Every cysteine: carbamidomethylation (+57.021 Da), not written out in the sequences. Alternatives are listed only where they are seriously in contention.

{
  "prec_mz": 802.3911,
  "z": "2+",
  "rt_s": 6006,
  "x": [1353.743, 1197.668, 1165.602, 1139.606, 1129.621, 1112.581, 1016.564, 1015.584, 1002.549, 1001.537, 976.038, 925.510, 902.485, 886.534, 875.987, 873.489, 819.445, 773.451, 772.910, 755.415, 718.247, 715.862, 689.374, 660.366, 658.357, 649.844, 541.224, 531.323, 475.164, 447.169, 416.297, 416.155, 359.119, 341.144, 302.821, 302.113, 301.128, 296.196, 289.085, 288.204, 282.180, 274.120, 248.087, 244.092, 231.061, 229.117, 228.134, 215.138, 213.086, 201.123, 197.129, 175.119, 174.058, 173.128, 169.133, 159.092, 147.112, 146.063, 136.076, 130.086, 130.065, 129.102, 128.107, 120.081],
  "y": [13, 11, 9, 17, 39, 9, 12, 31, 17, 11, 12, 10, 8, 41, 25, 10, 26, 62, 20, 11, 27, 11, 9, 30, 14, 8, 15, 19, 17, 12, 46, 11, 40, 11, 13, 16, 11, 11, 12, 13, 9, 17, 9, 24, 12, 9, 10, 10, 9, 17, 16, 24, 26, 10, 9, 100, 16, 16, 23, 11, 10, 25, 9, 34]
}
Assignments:
147.112: y1 +K
416.297: y3 +IR
531.323: y4 +D
660.366: y5 +E
773.451: y6 +L
886.534: y7 +I
1015.584: y8 +E
1129.621: y9 +N
658.357: y10++ +W
715.862: y11++ +D
174.058: b1 +[Acetyl]-M
289.085: b2 +D
475.164: b3 +W
718.247: b5 +NE
129.102: y1-H2O
130.086: y1-NH3
1112.581: y9-NH3
649.844: y10-NH3++
146.063: a1
447.169: a3
201.123: int(DI-CO)
229.117: int(DI)
244.092: int(NE)
274.120: int(DW-CO)
301.128: int(WN)
302.113: int(DW)
416.155: int(DWN)
159.092: Imm-W
Likeliest peptide: [Acetyl]-MDWNEILEDIRK (high)
Modified residues: acetylation on the N-terminus; Molecular formula: C70H110N18O23S; Calculated monoisotopic mass: 1602.7712 Da; Matched intensity: 57%; Backbone bonds with an ion: 10 of 11; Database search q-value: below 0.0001; Stretches of unproven order: I10-R11

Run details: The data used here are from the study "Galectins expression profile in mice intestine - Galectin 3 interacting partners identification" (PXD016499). The origin of the sample is Mus musculus. Sample conditions: strain: C57BL/6; material: jejunum enterocytes. Protein digestion was performed with trypsin. Note that fragmentation was by HCD.